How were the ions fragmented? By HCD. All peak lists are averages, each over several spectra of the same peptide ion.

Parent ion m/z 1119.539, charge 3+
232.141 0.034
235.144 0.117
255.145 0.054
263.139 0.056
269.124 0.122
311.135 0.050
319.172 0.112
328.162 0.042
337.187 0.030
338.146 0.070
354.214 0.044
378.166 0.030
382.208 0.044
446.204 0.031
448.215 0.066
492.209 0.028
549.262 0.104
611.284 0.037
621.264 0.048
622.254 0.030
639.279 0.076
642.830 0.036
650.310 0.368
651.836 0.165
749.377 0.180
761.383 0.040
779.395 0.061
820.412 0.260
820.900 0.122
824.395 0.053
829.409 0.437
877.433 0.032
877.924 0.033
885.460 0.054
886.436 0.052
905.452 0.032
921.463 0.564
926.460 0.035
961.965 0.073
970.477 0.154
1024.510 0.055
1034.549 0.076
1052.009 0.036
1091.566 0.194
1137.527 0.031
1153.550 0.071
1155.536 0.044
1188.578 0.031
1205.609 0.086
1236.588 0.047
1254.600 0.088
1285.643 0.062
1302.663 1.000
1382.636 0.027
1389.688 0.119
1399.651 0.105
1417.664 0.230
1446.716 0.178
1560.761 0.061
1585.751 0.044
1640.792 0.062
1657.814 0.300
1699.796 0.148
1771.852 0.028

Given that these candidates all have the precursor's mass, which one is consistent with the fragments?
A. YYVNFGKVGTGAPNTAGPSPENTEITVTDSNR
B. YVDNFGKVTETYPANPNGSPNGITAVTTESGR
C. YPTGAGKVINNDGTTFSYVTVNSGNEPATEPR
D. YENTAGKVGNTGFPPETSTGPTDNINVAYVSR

B, YVDNFGKVTETYPANPNGSPNGITAVTTESGR.

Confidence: very high, 99%
Assignments: y13 1302.663, y9 921.463, y17++ 829.409, y6 650.310, y17 1657.814, y8 820.412, b12 1417.664, y11 1091.566, y7 749.377, y15 1446.716, y13++ 651.836, y20++ 970.477, b15 1699.796, internal-PNG 269.124, y17-NH3++ 820.900, y14 1389.688, a2 235.144, y3 319.172, b12-H2O 1399.651, y5 549.262, b11 1254.600, y12 1205.609, y10 1034.549, b5 639.279, y20-NH3++ 961.965, b10 1153.550, y4 448.215, y13-NH3 1285.643, y17-NH3 1640.792, y16 1560.761, b2 263.139, b9 1024.510, b7 824.395, y18++ 886.436, b5-H2O 621.264, b11-H2O 1236.588, b14 1585.751, internal-PNGI 382.208, a5 611.284, y21++ 1052.009, y13-H2O++ 642.830, y2 232.141, y18-NH3++ 877.924, b8-H2O 905.452, y18-H2O++ 877.433, y12-NH3 1188.578, internal-YPAN 446.204, b3 378.166, b5-NH3 622.254, b4 492.209, y18 1771.852